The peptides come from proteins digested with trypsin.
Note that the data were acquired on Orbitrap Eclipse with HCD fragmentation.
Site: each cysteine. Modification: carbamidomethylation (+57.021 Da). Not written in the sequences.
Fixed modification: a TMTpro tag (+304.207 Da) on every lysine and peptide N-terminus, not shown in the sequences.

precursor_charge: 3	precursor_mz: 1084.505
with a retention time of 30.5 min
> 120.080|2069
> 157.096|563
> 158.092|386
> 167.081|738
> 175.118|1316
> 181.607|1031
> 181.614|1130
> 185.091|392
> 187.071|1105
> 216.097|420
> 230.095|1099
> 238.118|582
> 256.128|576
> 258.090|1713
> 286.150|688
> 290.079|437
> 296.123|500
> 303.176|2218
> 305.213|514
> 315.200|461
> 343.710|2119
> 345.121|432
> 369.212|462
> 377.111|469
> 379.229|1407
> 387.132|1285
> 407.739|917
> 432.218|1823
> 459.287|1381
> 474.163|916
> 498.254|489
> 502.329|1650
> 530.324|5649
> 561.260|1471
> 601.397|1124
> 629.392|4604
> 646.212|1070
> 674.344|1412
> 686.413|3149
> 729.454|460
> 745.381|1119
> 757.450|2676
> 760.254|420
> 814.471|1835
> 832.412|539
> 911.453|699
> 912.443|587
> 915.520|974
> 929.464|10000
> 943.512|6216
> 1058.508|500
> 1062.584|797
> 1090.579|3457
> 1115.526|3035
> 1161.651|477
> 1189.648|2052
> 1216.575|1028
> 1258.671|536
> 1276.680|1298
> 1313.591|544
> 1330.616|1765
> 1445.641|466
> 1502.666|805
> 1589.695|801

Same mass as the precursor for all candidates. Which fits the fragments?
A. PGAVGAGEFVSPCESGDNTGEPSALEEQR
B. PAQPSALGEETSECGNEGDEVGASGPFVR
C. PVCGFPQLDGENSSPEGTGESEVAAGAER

Candidate A. The matched b and y ions number 25 for A, 1 for B and 3 for C.

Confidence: confident
Assignments: imm F (120.080); int. VG (157.096); y1-17 (158.092); int. SP-18 (167.081); y1 (175.118); int. SP (185.091); int. GE (187.071); int. NT (216.097); int. PC-28 (230.095); int. PSA-18 (238.118); int. PSA (256.128); int. PC (258.090); y2-17 (286.150); int. CE (290.079); y2 (303.176); cleaved tag (305.213); int. SPC (345.121); int. PSAL (369.212); int. CES (377.111); int. PCE (387.132); y3 (432.218); b2 (459.287); int. SPCE (474.163); int. PSALE (498.254); a3 (502.329); b3 (530.324); y4 (561.260); a4 (601.397); b4 (629.392); int. PCESGD (646.212); y5 (674.344); b5 (686.413); a6 (729.454); y6 (745.381); b6 (757.450); b7 (814.471); y7 (832.412); y8-18 (911.453); y8-17 (912.443); a8 (915.520); y8 (929.464); b8 (943.512); y9 (1058.508); a9 (1062.584); b9 (1090.579); y10 (1115.526); a10 (1161.651); b10 (1189.648); y11 (1216.575); b11-18 (1258.671); b11 (1276.680); y12-17 (1313.591); y12 (1330.616); y13 (1445.641); y14 (1502.666); y15 (1589.695)